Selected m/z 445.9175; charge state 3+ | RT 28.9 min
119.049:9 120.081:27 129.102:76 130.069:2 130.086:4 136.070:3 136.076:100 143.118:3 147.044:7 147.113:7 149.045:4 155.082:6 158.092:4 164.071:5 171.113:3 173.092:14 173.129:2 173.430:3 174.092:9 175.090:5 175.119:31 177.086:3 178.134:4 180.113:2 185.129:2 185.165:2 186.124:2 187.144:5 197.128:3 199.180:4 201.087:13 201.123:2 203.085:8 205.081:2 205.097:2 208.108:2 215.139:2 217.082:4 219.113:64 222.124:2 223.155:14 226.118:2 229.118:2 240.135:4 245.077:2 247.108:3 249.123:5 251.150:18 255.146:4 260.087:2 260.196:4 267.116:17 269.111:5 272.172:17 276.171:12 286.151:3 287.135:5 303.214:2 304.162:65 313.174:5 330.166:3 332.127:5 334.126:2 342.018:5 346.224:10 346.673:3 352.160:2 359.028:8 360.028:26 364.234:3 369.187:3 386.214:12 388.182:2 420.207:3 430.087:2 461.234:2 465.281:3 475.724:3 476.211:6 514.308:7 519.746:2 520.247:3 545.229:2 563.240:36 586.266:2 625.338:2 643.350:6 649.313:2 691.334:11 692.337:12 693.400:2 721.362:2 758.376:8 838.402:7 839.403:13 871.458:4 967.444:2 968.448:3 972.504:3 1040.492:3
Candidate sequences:
1. HLLTLDEKNPR (very high)
Modifications: none
Calculated mass: 1334.7306 Da
Matched intensity: 18%
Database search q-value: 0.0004
From protein: Uncharacterized protein (BVRB_5g126750, A0A0J8B936)
Observed mass: 1334.731 Da
Peak assignments: 158.092 is y1-NH3, 175.119 is y1, 223.155 is a2, 251.150 is b2, 255.146 is y2-NH3, 272.172 is y2, 313.174 is y5-H2O++, 346.224 is b3-H2O, 364.234 is b3, 369.187 is y3-NH3, 386.214 is y3, 465.281 is b4, 514.308 is y4, 625.338 is y5-H2O, 643.350 is y5, 693.400 is b6, 758.376 is y6, 871.458 is y7, 972.504 is y8

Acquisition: The peptides come from proteins digested with trypsin. These are HCD spectra acquired on Orbitrap Fusion.